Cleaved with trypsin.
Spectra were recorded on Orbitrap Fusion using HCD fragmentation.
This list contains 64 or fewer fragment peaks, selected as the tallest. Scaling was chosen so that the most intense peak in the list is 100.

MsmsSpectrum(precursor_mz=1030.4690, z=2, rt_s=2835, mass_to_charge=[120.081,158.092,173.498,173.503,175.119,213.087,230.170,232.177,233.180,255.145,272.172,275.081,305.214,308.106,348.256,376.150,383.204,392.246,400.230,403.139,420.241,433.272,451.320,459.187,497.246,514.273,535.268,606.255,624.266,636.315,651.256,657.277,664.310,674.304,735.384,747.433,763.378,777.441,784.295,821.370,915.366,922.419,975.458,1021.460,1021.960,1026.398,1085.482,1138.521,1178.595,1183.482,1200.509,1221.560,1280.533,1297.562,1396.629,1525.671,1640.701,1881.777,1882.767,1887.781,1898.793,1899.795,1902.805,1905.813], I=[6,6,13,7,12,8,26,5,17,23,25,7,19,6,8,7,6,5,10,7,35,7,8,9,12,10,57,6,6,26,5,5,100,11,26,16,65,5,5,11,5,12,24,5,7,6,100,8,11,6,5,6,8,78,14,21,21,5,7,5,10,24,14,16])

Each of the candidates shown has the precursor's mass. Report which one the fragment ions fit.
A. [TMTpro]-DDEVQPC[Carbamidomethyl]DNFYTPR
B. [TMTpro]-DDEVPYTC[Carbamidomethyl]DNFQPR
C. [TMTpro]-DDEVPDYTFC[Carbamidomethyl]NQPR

Option C.

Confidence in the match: near certain
Marked peaks:
  120.081 Imm-F
  158.092 y1-17
  175.119 y1
  213.087 int PD
  255.145 y2-17
  272.172 y2
  275.081 int C[Carbamidomethyl]N
  305.214 cleaved tag
  308.106 int FC[Carbamidomethyl]
  376.150 int PDY
  383.204 y3-17
  392.246 a1
  400.230 y3
  403.139 int C[Carbamidomethyl]NQ
  420.241 b1
  497.246 y4-17
  514.273 y4
  535.268 b2
  624.266 int PDYTF
  636.315 a3
  657.277 y5-17
  664.310 b3
  674.304 y5
  735.384 a4
  763.378 b4
  784.295 int PDYTFC[Carbamidomethyl]
  821.370 y6
  922.419 y7
  975.458 b6
  1021.460 precursor-18(2+)
  1021.960 precursor-17(2+)
  1085.482 y8
  1138.521 b7
  1183.482 y9-17
  1200.509 y9
  1221.560 b8-18
  1280.533 y10-17
  1297.562 y10
  1396.629 y11
  1525.671 y12
  1640.701 y13